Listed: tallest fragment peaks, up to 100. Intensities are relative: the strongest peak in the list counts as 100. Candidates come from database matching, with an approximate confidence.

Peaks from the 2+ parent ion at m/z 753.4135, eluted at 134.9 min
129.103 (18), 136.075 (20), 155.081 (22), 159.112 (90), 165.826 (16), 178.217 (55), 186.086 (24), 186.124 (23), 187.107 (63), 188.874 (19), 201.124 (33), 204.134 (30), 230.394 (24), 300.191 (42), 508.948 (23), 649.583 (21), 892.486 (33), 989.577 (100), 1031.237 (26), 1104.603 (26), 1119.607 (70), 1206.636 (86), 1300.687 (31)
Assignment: SVISGGLDALEFIGK 90%
Mods: none | Elemental formula: C68H112N16O22 | Mass error: -0.8 ppm | Matched intensity: 55% | Bonds covered: 5 of 14 | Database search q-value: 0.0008 | Protein: Protein FAM114A2 (FAM114A2, Q9NRY5)
Peak annotations:
- 159.112: a2
- 1206.636: y12
- 1119.607: y11
- 187.107: b2
- 300.191: b3
- 201.124: internal IS
- 892.486: y8
- 204.134: y2
- 186.124: y2-H2O
- 129.103: y1-H2O

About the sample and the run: Sample from Homo sapiens. The sample: material: retinal pigment epithelium, organelle-enriched fraction; clinical group: early AMD (Minnesota Grading System stage 2). The proteins underwent trypsin digestion. What were the spectra measured on? Orbitrap Fusion Lumos.